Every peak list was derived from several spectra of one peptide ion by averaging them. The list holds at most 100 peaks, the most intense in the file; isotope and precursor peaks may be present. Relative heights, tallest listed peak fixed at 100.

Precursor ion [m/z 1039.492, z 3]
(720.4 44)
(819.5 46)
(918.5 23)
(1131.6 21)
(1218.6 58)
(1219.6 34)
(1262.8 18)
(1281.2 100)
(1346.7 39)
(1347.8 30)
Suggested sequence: AENDKPQYLSDWWHQSVNVVGSYHTR
Match probability: 0.60
Peaks accounted for:
720.4  y6
819.5  y7
918.5  y8
1131.6  y10
1218.6  y11
1219.6  y11 isotope
1346.7  y12
1347.8  y12 isotope

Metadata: organism=Escherichia coli. Ion dissociation was performed by HCD. The fragment scans are low resolution (about ±0.5 m/z).